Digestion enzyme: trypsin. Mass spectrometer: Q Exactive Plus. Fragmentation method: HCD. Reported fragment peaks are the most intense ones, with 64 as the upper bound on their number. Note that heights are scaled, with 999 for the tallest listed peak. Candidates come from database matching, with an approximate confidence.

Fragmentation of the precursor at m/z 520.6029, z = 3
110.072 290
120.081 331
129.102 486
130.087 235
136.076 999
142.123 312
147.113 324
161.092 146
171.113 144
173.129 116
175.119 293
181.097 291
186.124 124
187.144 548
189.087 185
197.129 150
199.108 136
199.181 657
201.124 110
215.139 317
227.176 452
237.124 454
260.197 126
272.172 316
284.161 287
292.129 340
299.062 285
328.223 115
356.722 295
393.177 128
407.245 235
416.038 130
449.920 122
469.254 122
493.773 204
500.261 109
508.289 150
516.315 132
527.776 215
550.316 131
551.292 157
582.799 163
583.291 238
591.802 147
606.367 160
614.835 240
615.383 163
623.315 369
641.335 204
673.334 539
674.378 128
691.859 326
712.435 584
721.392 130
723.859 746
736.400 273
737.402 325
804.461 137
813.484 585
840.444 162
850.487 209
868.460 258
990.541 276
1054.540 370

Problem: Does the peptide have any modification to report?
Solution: Yes, list oxidation on M9.

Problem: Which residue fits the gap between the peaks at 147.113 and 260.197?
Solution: The gap is 113.084, which matches leucine or isoleucine (L/I), residue mass 113.084.

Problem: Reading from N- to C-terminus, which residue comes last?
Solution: K (lysine).

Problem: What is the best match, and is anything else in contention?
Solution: ITYQWFDKM(+15.99)ALK
Assignment confidence: high

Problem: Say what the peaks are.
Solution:
147.113 → y1
260.197 → y2
606.367 → y5
721.392 → y6
868.460 → y7
1054.540 → y8
527.776 → y8 2+
591.802 → y9 2+
673.334 → y10 2+
723.859 → y11 2+
215.139 → b2
129.102 → y1-H2O
130.087 → y1-NH3
804.461 → y7-CH4SO
990.541 → y8-CH4SO
582.799 → y9-H2O 2+
583.291 → y9-NH3 2+
641.335 → y10-CH4SO 2+
691.859 → y11-CH4SO 2+
197.129 → b2-H2O
187.144 → a2
393.177 → int TYQ
120.081 → imm F
136.076 → imm Y

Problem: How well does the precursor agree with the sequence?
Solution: The theoretical value, m/z 520.6024, yields a relative error of +1.0 ppm.

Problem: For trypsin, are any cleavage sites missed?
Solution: Number missed: 1, directly after K8.